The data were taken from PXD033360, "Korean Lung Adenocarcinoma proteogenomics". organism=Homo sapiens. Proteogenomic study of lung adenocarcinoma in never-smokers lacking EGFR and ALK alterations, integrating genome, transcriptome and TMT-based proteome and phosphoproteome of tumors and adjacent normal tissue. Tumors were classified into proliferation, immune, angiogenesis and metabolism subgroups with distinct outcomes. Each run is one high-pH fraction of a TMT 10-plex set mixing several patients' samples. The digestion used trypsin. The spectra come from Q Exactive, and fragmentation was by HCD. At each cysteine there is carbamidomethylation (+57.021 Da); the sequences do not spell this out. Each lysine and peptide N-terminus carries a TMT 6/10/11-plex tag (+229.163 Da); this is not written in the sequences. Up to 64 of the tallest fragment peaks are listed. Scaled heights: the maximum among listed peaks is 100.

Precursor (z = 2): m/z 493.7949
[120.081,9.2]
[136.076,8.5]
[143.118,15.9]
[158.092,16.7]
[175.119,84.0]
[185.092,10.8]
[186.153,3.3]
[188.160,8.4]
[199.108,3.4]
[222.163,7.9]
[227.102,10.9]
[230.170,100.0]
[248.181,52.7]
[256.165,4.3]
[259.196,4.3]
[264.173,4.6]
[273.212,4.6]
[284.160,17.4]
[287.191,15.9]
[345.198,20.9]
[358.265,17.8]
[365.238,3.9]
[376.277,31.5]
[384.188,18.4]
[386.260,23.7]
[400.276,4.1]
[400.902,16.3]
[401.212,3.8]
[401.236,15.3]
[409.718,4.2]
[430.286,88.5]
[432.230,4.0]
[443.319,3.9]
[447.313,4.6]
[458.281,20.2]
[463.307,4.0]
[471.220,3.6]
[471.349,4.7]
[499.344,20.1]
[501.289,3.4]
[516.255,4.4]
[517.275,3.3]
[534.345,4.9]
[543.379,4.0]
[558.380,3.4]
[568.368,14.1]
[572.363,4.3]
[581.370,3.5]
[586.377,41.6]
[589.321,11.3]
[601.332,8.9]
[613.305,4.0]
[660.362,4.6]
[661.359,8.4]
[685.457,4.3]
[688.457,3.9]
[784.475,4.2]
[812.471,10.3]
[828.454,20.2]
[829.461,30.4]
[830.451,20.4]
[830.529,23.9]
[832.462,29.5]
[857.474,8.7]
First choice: GVLSPER
Est. probability: 0.75
Other possibilities: GVISPER (0.20)
Peak labels, taking the likeliest candidate:
  175.12 y1
  401.21 y3
  601.33 y5
  287.19 b1
  386.26 b2
  499.34 b3
  586.38 b4
  812.47 b6
  158.09 y1-NH3
  384.19 y3-NH3
  471.22 y4-NH3
  568.37 b4-H2O
  259.20 a1
  358.27 a2
  471.35 a3
  558.38 a4
  784.48 a6
  230.17 whole tag